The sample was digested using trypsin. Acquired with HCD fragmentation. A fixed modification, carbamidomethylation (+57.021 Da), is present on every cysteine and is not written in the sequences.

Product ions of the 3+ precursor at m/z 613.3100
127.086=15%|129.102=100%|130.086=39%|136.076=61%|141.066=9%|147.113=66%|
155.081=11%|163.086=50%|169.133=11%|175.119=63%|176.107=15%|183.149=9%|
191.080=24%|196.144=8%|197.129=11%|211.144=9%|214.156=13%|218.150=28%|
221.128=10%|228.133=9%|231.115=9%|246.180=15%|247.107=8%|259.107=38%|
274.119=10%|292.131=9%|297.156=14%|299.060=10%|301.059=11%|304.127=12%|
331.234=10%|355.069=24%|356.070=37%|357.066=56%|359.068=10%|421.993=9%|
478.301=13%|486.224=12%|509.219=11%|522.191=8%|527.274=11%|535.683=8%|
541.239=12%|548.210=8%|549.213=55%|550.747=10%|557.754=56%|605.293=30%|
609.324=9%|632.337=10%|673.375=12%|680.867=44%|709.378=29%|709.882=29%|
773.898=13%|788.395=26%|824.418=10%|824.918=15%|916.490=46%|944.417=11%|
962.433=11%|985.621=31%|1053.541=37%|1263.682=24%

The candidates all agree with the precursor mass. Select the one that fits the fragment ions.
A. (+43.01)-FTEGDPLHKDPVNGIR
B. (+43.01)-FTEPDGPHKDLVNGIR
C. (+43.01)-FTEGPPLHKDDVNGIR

Answer C: (+43.01)-FTEGPPLHKDDVNGIR. Matched b and y ions stand at 7 for A, 6 for B and 14 for C.

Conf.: confident
Annotated peaks:
y1+	175.12
a1+	163.09
y8+	916.49
y12++	680.87
y9+	1053.54
y13++ isotope	709.88
y13++	709.38
y7+	788.40
b1+	191.08
y11+	1263.68
y15++ isotope	824.92
y14++	773.90
y6+	673.38
y9++	527.27
y15++	824.42
b2-H2O+	274.12
y11++	632.34
b2+	292.13